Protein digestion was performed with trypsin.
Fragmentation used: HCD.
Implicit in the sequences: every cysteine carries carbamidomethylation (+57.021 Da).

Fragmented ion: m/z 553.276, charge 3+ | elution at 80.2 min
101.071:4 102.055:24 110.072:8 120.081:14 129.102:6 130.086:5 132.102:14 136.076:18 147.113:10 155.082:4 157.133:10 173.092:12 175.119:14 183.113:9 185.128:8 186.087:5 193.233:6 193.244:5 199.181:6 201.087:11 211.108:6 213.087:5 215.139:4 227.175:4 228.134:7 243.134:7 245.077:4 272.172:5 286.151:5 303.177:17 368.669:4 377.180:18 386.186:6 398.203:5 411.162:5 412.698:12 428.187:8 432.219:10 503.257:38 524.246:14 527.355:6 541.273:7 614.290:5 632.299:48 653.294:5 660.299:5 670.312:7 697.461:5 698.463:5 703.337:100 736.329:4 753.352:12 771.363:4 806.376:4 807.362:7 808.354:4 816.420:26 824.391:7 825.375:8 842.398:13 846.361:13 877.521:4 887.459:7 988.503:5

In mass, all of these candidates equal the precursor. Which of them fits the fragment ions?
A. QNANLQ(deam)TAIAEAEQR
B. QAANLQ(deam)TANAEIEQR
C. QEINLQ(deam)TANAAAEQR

QNANLQ(deam)TAIAEAEQR (A). b and y ion matches: 14 for A, 3 for B and 4 for C.

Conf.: 0.95
Annotation:
175.119 y1 +R
303.177 y2 +Q
432.219 y3 +E
503.257 y4 +A
632.299 y5 +E
703.337 y6 +A
816.420 y7 +I
887.459 y8 +A
988.503 y9 +T
428.187 b4
541.273 b5 +L
670.312 b6 +Q(deam)
771.363 b7 +T
842.398 b8 +A
614.290 y5-H2O
411.162 b4-NH3
524.246 b5-NH3
653.294 b6-NH3
753.352 b7-H2O
824.391 b8-H2O
825.375 b8-NH3
101.071 a1
286.151 a3
155.082 internal TA-H2O
157.133 internal AI-CO
173.092 internal TA
185.128 internal AI
186.087 internal NA
201.087 internal AE
215.139 internal LQ(deam)-CO
228.134 internal NL
243.134 internal LQ(deam)
102.055 E immonium